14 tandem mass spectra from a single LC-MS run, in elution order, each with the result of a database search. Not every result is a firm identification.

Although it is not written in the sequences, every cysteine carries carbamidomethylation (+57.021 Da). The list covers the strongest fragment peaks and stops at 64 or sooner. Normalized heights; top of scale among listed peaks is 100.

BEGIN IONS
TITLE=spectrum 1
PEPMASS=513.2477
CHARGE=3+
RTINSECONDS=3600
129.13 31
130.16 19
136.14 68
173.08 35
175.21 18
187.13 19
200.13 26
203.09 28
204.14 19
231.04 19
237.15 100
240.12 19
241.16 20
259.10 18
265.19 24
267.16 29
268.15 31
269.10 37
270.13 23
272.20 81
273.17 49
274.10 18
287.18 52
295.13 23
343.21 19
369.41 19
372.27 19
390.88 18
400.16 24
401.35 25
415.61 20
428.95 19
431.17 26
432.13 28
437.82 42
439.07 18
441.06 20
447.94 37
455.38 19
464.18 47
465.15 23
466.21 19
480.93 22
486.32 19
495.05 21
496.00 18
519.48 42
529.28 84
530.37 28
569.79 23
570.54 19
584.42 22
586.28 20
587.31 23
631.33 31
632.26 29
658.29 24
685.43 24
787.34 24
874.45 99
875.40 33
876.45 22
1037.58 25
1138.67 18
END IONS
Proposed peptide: N(+0.98)GNITYSEEPREK (almost certain)
Bond coverage: 8 of 12 | Protein: Fatty acid synthase subunit alpha (FAS2, P19097) | Protein's organism: Saccharomyces cerevisiae | Neutral mass: 1536.721 Da
Identified fragments:
529.28 y4
265.19 y4(2+)
658.29 y5 +E
787.34 y6 +E
874.45 y7 +S
437.82 y7(2+)
1037.58 y8 +Y
519.48 y8(2+)
1138.67 y9 +T
569.79 y9(2+)
173.08 b2 +N(+0.98)G
287.18 b3 +N
400.16 b4 +I
129.13 y1-H2O
269.10 b3-H2O
259.10 a3 or y2-NH3
136.14 immonium Y
530.37 y4 M+1
875.40 y7 M+1

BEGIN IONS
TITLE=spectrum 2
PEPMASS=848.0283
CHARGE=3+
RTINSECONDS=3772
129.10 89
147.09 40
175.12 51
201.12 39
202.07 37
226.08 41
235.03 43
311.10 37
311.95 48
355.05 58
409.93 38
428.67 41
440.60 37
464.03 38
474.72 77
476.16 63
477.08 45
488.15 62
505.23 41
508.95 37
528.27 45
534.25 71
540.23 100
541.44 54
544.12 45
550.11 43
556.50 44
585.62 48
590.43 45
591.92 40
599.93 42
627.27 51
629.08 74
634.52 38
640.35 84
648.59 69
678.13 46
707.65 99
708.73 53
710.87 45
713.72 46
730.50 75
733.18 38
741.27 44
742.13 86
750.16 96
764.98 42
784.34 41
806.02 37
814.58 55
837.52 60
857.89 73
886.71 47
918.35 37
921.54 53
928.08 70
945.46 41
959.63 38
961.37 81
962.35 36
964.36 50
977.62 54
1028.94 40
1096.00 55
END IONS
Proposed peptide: IKM(+15.99)EAEENPSETET(+79.97)NDSHLDR with an M+1 precursor (less likely) or IKM(+15.99)EAEENPSET(+79.97)ETNDSHLDR with an M+1 precursor (less likely) or IKM(+15.99)EAEENPS(+79.97)ETETNDSHLDR with an M+1 precursor (less likely)
The fragments leave the site open.
Neutral mass: 2541.063 Da (M+1 peak)
Identified fragments, assuming the first:
175.12 y1 +R
540.23 y4 +HLD
627.27 y5 +S
634.52 y10(2+)
961.37 b8
742.13 y6 or y12(2+)
962.35 b8 M+1

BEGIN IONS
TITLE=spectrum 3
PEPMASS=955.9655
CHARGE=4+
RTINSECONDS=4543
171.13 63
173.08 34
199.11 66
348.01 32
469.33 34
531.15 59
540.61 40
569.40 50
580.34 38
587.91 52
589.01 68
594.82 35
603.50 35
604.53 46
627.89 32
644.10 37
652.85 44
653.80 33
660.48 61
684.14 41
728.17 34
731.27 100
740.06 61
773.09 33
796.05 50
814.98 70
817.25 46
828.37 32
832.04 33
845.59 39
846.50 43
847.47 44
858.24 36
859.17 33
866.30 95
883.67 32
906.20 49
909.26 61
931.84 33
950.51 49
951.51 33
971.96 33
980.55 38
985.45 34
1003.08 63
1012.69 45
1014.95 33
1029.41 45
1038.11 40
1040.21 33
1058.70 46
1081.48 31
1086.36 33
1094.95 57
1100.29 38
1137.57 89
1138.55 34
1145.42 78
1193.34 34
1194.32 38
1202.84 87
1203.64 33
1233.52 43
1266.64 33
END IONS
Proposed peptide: VVEGKRS(+79.97)NPGSLIN(+0.98)GVQSTSTSSSTEGPHDTVGTTPR (more likely than not) or VVEGKRS(+79.97)NPGSLINGVQSTSTSSSTEGPHDTVGTTPR with an M+1 precursor (less likely) or VVEGKRS(+79.97)N(+0.98)PGSLINGVQSTSTSSSTEGPHDTVGTTPR (less likely)
The extra dalton could be deamidation or an isotope peak.
Neutral mass: 3819.833 Da
Identified fragments, assuming the first:
531.15 y5
731.27 y7 +TV
846.50 y8 +D
1137.57 y11 +GPH
1266.64 y12 +E
1145.42 y23(2+)
1202.84 y24(2+) +N(+0.98)
199.11 b2 +VV
950.51 b8
652.85 b12(2+)
171.13 a2
909.26 y18(2+) or b17(2+)
1003.08 y20(2+) or b19(2+)
931.84 p-H3PO4(4+)
951.51 b8 M+1
1138.55 y11 M+1

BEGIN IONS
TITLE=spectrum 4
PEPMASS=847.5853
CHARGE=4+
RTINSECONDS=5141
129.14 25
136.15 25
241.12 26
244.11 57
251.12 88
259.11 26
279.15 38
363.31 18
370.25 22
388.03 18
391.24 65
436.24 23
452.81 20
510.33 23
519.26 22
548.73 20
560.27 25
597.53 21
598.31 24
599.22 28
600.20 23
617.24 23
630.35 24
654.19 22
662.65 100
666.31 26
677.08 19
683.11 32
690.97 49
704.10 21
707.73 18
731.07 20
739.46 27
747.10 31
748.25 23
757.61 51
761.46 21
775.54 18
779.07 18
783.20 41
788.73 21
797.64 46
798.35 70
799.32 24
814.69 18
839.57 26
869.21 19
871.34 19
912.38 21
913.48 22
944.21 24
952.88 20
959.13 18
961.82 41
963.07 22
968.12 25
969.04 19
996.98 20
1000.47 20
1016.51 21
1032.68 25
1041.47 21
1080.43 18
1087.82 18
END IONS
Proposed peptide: DYEEELANDQEEEEGQGEGHENQS(+79.97)QEQR with an M+1 precursor (almost certain)
Bond coverage: 4 of 27 | Protein: Cell division control protein 3 (CDC3, P32457) | Protein's organism: Saccharomyces cerevisiae | Neutral mass: 3386.312 Da (M+1 peak)
Identified fragments:
560.27 y4
961.82 y16(2+)
279.15 b2 +DY
666.31 b5 +EEE
871.34 y7-H3PO4
1000.47 y8-H3PO4
1080.43 y8-H2O
662.65 y11-H3PO4(2+)
690.97 y12-H3PO4(2+)
912.38 y16-H3PO4(2+)
1041.47 y18-H3PO4(2+)
519.26 b4-H2O
251.12 a2
136.15 immonium Y

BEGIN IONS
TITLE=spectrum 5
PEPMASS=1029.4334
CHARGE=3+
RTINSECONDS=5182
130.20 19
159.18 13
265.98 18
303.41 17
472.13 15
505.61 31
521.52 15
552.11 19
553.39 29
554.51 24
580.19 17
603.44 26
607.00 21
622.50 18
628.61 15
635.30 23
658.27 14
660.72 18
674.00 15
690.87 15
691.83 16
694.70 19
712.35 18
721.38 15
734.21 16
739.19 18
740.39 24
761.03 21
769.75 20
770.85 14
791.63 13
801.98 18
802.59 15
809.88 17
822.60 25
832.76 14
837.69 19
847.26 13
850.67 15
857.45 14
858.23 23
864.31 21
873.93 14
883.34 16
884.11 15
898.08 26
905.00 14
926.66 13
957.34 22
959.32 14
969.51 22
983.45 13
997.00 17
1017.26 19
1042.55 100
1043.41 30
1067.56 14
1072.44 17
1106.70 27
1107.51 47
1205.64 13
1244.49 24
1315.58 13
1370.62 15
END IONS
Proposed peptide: S(+79.97)DEEHTFETADAGSSATYPM(+15.99)QCSALRK with an M+1 precursor (less likely) or SDEEHT(+79.97)FETADAGSSATYPM(+15.99)QCSALRK with an M+1 precursor (less likely)
The fragments leave the site open.
Neutral mass: 3085.278 Da (M+1 peak)
Identified fragments, assuming the first:
303.41 y2 +RK
734.21 y6
505.61 y8(2+) +M(+15.99)Q
1106.70 y9 +P
635.30 y10(2+) +Y
1370.62 y11 +T
858.23 b16(2+)
580.19 b5-H3PO4
957.34 b8-H3PO4
1244.49 b11-H3PO4
1315.58 b12-H3PO4
658.27 b12-H3PO4(2+)

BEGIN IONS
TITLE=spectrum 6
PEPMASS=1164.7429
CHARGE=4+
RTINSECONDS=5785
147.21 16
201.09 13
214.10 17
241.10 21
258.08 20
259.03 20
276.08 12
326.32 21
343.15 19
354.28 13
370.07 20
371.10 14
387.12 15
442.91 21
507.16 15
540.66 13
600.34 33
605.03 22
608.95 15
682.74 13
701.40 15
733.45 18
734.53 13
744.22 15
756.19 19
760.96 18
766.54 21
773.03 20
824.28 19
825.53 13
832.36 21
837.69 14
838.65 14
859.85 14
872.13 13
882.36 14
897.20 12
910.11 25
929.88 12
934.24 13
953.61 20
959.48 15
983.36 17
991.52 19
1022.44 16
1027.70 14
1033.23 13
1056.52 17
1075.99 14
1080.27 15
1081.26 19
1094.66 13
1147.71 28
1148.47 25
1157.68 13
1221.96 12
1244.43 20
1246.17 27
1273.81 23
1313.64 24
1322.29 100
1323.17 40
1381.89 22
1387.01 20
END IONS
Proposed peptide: VNEQETS(+79.97)AQEQEEETAEPSEENEDRVPEVDGEEVQEEAEK with an M+1 precursor (about even) or VNEQETSAQEQEEET(+79.97)AEPSEENEDRVPEVDGEEVQEEAEK with an M+1 precursor (less likely) or VNEQET(+79.97)SAQEQEEETAEPSEENEDRVPEVDGEEVQEEAEK with an M+1 precursor (less likely)
The fragments leave the site open.
Protein: RNA polymerase II degradation factor 1 (DEF1, P35732) | Protein's organism: Saccharomyces cerevisiae | Neutral mass: 4654.942 Da (M+1 peak)
Identified fragments, assuming the first:
147.21 y1 +K
276.08 y2 +E
733.45 y6
832.36 y7 +V
1147.71 y10 +GEE
1273.81 y22(2+)
1322.29 y23(2+) +P
1387.01 y24(2+) +E
214.10 b2 +VN
343.15 b3 +E
600.34 b5 +QE
701.40 b6 +T
258.08 y2-H2O

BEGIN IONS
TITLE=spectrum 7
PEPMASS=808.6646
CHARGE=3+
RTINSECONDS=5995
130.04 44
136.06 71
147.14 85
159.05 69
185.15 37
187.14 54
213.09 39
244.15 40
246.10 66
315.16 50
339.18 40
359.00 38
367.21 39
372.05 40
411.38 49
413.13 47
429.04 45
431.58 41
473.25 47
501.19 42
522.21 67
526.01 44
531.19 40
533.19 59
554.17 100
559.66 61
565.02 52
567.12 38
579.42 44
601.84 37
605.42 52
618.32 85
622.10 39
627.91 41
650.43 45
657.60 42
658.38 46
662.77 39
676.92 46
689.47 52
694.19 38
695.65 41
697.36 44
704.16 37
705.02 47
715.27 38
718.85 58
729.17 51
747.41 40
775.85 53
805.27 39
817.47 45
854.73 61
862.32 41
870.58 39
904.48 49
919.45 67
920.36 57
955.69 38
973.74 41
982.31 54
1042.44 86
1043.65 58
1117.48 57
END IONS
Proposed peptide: DAQGEES(+79.97)TINT(+79.97)PTGDESGEVVK with an M+1 precursor (about even) or DAQGEEST(+79.97)INT(+79.97)PTGDESGEVVK with an M+1 precursor (less likely) or DAQGEES(+79.97)T(+79.97)INTPTGDESGEVVK with an M+1 precursor (less likely)
The fragments leave the site open.
Protein: Nucleolar protein 13 (NOP13, P53883) | Protein's organism: Saccharomyces cerevisiae | Neutral mass: 2422.972 Da (M+1 peak)
Identified fragments, assuming the first:
147.14 y1 +K
246.10 y2 +V
531.19 y5 +GEV
618.32 y6 +S
747.41 y7 +E
862.32 y8 +D
919.45 y9 +G
1117.48 y11 +PT
187.14 b2 +DA
315.16 b3 +Q
501.19 b5 +GE
159.05 a2
775.85 p-H3PO4(3+)

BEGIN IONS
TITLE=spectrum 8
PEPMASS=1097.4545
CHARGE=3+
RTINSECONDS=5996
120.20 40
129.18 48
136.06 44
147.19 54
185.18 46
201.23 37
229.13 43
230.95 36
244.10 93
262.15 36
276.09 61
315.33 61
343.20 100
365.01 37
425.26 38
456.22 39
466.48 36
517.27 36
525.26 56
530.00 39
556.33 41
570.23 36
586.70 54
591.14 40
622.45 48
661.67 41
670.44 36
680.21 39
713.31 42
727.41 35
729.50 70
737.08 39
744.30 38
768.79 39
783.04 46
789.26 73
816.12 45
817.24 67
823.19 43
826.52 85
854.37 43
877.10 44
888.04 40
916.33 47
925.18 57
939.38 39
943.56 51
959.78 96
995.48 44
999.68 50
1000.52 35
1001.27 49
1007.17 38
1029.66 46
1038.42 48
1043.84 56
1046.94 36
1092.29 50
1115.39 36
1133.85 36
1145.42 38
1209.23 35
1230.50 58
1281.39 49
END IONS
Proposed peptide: NNNINSNSDDDDDEFGDFQSETSPDTTAPK with an M+1 precursor (highly likely)
Bond coverage: 9 of 29 | Protein: Epsin-5 (ENT5, Q03769) | Protein's organism: Saccharomyces cerevisiae | Neutral mass: 3289.342 Da (M+1 peak)
Identified fragments:
147.19 y1 +K
244.10 y2 +P
315.33 y3 +A
517.27 y5 +TT
729.50 y7 +PD
229.13 b2 +NN
343.20 b3 +N
456.22 b4 +I
570.23 b5 +N
1281.39 b23(2+)
129.18 y1-H2O
201.23 a2
120.20 immonium F

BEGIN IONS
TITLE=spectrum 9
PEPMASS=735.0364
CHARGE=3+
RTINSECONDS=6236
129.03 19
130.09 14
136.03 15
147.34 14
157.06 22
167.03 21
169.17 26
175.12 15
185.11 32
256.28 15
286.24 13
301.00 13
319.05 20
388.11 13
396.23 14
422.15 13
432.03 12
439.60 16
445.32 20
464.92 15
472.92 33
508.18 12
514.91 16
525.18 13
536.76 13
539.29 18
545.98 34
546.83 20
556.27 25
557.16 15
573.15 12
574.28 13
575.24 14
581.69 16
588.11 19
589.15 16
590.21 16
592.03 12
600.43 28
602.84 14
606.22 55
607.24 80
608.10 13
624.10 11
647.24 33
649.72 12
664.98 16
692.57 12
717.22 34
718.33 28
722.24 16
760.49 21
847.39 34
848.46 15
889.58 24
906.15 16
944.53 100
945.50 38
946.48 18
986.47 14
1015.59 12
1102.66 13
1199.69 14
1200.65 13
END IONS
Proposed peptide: PAVSNSPS(+79.97)PSPSAPSLTTGLGAK (highly likely) or PAVSNSPSPS(+79.97)PSAPSLTTGLGAK (less likely)
The fragments leave the site open.
Bond coverage: 13 of 22 | Protein: Protein SCP160 (SCP160, P06105) | Protein's organism: Saccharomyces cerevisiae | Neutral mass: 2202.087 Da
Identified fragments, assuming the first:
147.34 y1 +K
388.11 y4 +LGA
445.32 y5 +G
647.24 y7 +TT
760.49 y8 +L
847.39 y9 +S
944.53 y10 +P
472.92 y10(2+)
1015.59 y11 +A
508.18 y11(2+)
1102.66 y12 +S
1199.69 y13 +P
600.43 y13(2+)
692.57 y15(2+) +PS
169.17 b2 +PA
556.27 b6
539.29 b6-NH3
986.47 b10-H2O
545.98 b12-H3PO4(2+)
722.24 b8-H3PO4 or b15(2+)
848.46 y9 M+1
945.50 y10 M+1
1200.65 y13 M+1

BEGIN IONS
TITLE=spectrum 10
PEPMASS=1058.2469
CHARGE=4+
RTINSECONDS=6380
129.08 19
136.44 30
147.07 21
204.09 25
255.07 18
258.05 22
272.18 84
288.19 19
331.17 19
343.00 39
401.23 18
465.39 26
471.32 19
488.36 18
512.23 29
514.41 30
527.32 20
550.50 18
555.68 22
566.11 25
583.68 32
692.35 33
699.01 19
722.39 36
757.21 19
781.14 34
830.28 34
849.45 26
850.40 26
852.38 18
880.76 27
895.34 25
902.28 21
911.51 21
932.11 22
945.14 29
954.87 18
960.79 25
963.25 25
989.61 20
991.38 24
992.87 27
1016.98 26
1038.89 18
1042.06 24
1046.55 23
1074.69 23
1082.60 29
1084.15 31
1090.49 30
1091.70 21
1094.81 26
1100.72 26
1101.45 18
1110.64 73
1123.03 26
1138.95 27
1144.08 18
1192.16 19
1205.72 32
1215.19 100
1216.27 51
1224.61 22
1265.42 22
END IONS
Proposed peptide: SVRQPQSQQAPMTYTPSFIAS(+79.97)DEAARNSEVDLNEEPR with an M+1 precursor (less likely) or SVRQPQSQQAPMTYTPSFIASDEAARNS(+79.97)EVDLNEEPR with an M+1 precursor (less likely) or SVRQPQSQQAPMTYT(+79.97)PSFIASDEAARNSEVDLNEEPR with an M+1 precursor (less likely) or SVRQPQSQQAPMTYTPS(+79.97)FIASDEAARNSEVDLNEEPR with an M+1 precursor (less likely)
The fragments leave the site open.
Neutral mass: 4228.958 Da (M+1 peak)
Identified fragments, assuming the first:
272.18 y2 +PR
401.23 y3 +E
757.21 y6 +LNE
1100.72 y9 +EVD
1215.19 y21(2+)
343.00 b3 +SVR
471.32 b4 +Q
911.51 b8
1110.64 b10 +QA
852.38 b15(2+)
1074.69 b19(2+)
255.07 y2-NH3
512.23 y4-H2O
1082.60 y9-H2O or a10

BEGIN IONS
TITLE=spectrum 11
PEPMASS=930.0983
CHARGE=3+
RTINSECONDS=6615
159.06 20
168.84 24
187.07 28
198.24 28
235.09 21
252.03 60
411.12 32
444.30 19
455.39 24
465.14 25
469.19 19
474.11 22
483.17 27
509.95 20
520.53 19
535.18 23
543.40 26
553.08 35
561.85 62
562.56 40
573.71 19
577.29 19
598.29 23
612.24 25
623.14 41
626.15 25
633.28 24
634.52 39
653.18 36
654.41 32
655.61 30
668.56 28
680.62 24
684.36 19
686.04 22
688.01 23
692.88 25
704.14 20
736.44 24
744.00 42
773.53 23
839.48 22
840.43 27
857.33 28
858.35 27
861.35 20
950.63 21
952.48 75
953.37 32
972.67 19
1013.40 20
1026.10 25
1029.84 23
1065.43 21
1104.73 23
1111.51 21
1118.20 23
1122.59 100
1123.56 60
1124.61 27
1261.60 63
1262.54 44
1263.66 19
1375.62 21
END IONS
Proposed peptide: GSNSRDYNSFNT(+79.97)LEPPAIFQQGHK with an M+1 precursor (less likely) or GSNSRDY(+79.97)NSFNTLEPPAIFQQGHK with an M+1 precursor (less likely) or GS(+79.97)NSRDYNSFNTLEPPAIFQQGHK with an M+1 precursor (less likely) or GSNS(+79.97)RDYNSFNTLEPPAIFQQGHK with an M+1 precursor (less likely)
The fragments leave the site open.
Neutral mass: 2787.273 Da (M+1 peak)
Identified fragments, assuming the first:
469.19 y4
235.09 y4(2+)
744.00 y6 +FQ
857.33 y7 +I
1122.59 y10 +PPA
561.85 y10(2+)
773.53 y13(2+) +T(+79.97)LE
252.03 b5(2+)
840.43 y7-NH3
1013.40 b18-H2O(2+)
474.11 a5
1123.56 y10 M+1

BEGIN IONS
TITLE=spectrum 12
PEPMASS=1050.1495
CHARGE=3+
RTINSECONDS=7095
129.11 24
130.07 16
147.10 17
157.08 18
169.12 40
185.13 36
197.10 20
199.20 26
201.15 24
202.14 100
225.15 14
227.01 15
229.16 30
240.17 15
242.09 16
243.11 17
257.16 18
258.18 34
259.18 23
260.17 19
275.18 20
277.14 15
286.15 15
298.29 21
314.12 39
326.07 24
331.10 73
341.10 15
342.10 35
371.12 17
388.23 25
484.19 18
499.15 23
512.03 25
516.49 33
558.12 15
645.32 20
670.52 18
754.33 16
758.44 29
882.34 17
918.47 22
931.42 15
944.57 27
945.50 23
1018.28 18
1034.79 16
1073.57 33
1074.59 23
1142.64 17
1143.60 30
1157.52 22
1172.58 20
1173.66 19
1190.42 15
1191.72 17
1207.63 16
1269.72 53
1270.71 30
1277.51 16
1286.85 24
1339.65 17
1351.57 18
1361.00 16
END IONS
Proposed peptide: SNEFGDSSESSVRESS(+79.97)IPVEGELEQLQK with an M+1 precursor (less likely) or SNEFGDSSESSVRES(+79.97)SIPVEGELEQLQK with an M+1 precursor (less likely) or SNEFGDSSES(+79.97)SVRESSIPVEGELEQLQK with an M+1 precursor (less likely) or SNEFGDSS(+79.97)ESSVRESSIPVEGELEQLQK with an M+1 precursor (less likely)
The fragments leave the site open.
Neutral mass: 3147.427 Da (M+1 peak)
Identified fragments, assuming the first:
147.10 y1 +K
275.18 y2 +Q
388.23 y3 +L
516.49 y4 +Q
645.32 y5 +E
758.44 y6 +L
944.57 y8 +GE
1073.57 y9 +E
1172.58 y10 +V
1269.72 y11 +P
202.14 b2 +SN
331.10 b3 +E
129.11 y1-H2O
257.16 y2-H2O
258.18 y2-NH3
1286.85 y24-H3PO4(2+)
185.13 b2-NH3
314.12 b3-NH3
1074.59 y9 M+1
1270.71 y11 M+1

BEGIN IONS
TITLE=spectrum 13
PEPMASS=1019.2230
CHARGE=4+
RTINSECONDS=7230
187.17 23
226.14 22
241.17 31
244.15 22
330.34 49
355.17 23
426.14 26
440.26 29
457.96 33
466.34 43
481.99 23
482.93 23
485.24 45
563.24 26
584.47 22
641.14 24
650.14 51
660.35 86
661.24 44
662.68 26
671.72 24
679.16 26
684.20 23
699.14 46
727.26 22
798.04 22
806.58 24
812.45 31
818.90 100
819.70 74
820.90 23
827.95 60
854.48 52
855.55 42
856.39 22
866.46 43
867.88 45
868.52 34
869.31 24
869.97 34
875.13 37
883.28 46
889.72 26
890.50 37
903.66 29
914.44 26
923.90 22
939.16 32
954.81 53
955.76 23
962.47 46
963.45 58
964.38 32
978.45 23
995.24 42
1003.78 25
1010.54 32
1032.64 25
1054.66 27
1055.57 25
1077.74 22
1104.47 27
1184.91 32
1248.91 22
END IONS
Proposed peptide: QEEAPEQAPEEEIEEEAEEAAPQLPSRSS(+79.97)AAPPPPPR with an M+1 precursor (about even) or QEEAPEQAPEEEIEEEAEEAAPQLPSRS(+79.97)SAAPPPPPR with an M+1 precursor (less likely) or QEEAPEQAPEEEIEEEAEEAAPQLPS(+79.97)RSSAAPPPPPR with an M+1 precursor (less likely)
The fragments leave the site open.
Protein: Actin-binding protein (ABP1, P15891) | Protein's organism: Saccharomyces cerevisiae | Neutral mass: 4072.863 Da (M+1 peak)
Identified fragments, assuming the first:
466.34 y4
563.24 y5 +P
660.35 y6 +P
485.24 y9(2+) +S(+79.97)AA
867.88 y16(2+)
903.66 y17(2+) +A
939.16 y18(2+) +A
1003.78 y19(2+) +E
457.96 b4
684.20 b6 +PE
812.45 b7 +Q
883.28 b8 +A
1054.66 y21-H3PO4(2+)
440.26 b4-H2O
661.24 y6 M+1

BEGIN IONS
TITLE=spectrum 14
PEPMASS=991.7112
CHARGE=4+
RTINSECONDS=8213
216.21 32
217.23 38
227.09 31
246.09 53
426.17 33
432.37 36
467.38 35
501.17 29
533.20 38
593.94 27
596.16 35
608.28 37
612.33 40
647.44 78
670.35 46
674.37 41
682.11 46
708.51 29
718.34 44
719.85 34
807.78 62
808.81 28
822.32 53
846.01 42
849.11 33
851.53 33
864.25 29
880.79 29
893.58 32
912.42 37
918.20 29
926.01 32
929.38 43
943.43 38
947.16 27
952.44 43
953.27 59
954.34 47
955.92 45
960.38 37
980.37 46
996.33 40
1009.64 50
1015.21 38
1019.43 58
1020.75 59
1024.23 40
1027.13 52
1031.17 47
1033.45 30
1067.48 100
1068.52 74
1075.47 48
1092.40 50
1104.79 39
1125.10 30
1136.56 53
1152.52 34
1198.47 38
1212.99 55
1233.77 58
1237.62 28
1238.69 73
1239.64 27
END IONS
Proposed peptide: QTRT(+79.97)GNQS(+79.97)ISDKYSDLNTLLATGTGIDTFGNTGEAR with an M+1 precursor (less likely) or QT(+79.97)RTGNQS(+79.97)ISDKYSDLNTLLATGTGIDTFGNTGEAR with an M+1 precursor (less likely) or QT(+79.97)RT(+79.97)GNQSISDKYSDLNTLLATGTGIDTFGNTGEAR with an M+1 precursor (less likely) or QTRT(+79.97)GNQSIS(+79.97)DKYSDLNTLLATGTGIDTFGNTGEAR with an M+1 precursor (less likely)
The fragments leave the site open.
Neutral mass: 3962.816 Da (M+1 peak)
Identified fragments, assuming the first:
246.09 y2 +AR
432.37 y4 +GE
533.20 y5 +T
647.44 y6 +N
851.53 y8 +FG
952.44 y9 +T
1067.48 y10 +D
1237.62 y12 +GI
1033.45 b8
864.25 b14(2+)
1198.47 b20(2+)
1068.52 y10 M+1

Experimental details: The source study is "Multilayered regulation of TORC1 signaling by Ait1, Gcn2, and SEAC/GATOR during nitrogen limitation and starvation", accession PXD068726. The origin of the sample is Saccharomyces cerevisiae. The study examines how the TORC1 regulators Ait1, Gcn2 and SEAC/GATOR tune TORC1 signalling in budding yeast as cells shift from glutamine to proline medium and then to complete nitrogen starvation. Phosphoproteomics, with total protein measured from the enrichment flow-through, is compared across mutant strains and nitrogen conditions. Digest: trypsin. Measurements were performed with Orbitrap Fusion Lumos as the instrument. Fragment tolerance: 0.5 m/z.